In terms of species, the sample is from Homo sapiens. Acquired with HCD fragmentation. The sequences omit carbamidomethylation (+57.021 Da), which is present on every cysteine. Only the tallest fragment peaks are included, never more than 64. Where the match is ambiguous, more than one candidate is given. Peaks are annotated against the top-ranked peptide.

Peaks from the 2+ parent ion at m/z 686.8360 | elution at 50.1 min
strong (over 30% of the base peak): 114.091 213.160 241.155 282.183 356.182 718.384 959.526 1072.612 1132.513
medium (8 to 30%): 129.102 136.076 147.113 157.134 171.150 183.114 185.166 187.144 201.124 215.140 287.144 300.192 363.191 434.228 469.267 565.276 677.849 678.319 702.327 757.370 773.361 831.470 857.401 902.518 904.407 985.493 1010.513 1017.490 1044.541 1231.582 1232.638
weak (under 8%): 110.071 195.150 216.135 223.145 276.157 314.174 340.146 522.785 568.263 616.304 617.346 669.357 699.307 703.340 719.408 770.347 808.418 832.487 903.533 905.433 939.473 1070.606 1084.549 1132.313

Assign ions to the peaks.
276.157 y2+, 363.191 y3+, 434.228 y4+, 565.276 y5+, 702.327 y6+, 773.361 y7+, 904.407 y8+, 1017.490 y9+, 1132.513 y10+, 1231.582 y11+, 616.304 y11++, 241.155 b2+, 356.182 b3+, 469.267 b4+, 808.418 b7+, 223.145 b2-H2O+, 114.091 a1+, 213.160 a2+, 678.319 p-NH3++, 216.135 SK internal, 340.146 MAH internal, 110.071 imm. H

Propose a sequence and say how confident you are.
1) [+42.0106]-VVDLMAHMASKE (0.99)

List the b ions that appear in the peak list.
b2, b3, b4 and b7.